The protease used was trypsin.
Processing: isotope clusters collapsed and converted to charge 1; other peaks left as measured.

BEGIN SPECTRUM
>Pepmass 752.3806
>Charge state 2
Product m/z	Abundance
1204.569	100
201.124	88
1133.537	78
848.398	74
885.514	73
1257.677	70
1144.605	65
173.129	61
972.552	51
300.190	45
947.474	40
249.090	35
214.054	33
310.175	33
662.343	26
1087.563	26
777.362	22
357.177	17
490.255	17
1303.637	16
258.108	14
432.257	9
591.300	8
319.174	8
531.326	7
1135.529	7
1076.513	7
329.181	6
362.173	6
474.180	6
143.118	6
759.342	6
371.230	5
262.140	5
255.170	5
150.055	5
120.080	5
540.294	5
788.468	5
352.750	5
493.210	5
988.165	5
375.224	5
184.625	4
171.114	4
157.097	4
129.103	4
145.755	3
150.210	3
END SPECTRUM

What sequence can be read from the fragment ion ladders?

The precursor ion (m/z 752.3806, charge 2+) has a neutral mass of 1502.747 Da.

The y ladder begins at 19.018 (water plus a proton) and is read from the C-terminus:
y2 262.140: +243.122 = a gap that could be D + K, or R + S
y3 375.224: +113.084 = L/I
y4 490.255: +115.031 = D
y5 591.300: +101.045 = T
y6 662.343: +71.043 = A
y7 777.362: +115.019 = D
y8 848.398: +71.036 = A
y9 947.474: +99.076 = V
y10 1076.513: +129.039 = E
y11 1133.537: +57.024 = G
y12 1204.569: +71.032 = A
y13 1303.637: +99.068 = V
From the final y ion to the full peptide (MH+): 200.12 = a gap that could be L/I + S, or T + V

b series, N-terminal end first, starting from the mass of a proton (1.007):
b2 201.124: +200.117 = a gap that could be L/I + S, or T + V
b3 300.190: +99.066 = V
b4 371.230: +71.040 = A

These singly charged ions give only part of the sequence: [200.117]VAGEVADATDL[243.122]. L is written for L/I.

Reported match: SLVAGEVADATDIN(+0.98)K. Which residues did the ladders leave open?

SL weighs 200.116, for the gap of 200.117.
N(+0.98)K weighs 243.122, for the gap of 243.122.
Total: 1502.746 Da calculated, 1502.747 Da from the precursor.

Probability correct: 99%
Fragment annotation: y1-H2O at 129.10 | int. VA-CO at 143.12 | int. VA at 171.11 | a2 at 173.13 | b2 at 201.12 | int. AGE at 258.11 | y2 at 262.14 | b3 at 300.19 | int. VAGE at 357.18 | b4 at 371.23 | y3 at 375.22 | y4 at 490.26 | y5 at 591.30 | y6 at 662.34 | y7-H2O at 759.34 | y7 at 777.36 | y8 at 848.40 | y9 at 947.47 | y10 at 1076.51 | y11 at 1133.54 | y12 at 1204.57 | y13 at 1303.64